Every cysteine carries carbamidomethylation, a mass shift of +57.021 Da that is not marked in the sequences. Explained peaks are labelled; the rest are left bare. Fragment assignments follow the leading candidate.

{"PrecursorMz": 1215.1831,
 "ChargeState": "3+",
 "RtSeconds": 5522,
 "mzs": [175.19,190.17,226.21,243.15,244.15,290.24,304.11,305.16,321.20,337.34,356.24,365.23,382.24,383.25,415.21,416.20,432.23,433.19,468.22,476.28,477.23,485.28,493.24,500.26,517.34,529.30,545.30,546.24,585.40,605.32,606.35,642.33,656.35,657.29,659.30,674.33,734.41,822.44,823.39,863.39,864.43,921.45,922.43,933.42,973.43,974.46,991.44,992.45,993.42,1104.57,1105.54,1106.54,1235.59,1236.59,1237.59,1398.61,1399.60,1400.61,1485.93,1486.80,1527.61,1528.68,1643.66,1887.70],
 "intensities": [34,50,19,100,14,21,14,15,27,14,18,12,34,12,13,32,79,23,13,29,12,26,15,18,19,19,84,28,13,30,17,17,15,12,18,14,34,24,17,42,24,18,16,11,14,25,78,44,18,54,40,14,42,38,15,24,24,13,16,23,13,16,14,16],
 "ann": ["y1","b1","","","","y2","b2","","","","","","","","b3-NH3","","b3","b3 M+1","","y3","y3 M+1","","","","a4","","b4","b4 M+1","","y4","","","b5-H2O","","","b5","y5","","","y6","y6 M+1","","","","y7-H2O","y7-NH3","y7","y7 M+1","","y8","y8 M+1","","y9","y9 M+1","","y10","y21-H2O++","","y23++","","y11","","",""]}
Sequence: (ac)-M(ox)NQIEPGVQYNYVYDEDEYMIQEEEWDR (near certain, 99%)
PTMs: acetylation on the N-terminus and oxidation on M1 | Intensity explained: 59% | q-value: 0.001 | From protein: Alpha-actinin-2 (ACTN2, P35609) | Measured neutral mass: 3642.527 Da

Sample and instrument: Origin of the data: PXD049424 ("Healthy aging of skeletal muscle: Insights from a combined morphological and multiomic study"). Biological source: Homo sapiens. Enzyme used for proteolysis: trypsin. Instrument = Orbitrap Fusion Lumos; fragmentation = HCD. Fragment tolerance: 0.5 m/z.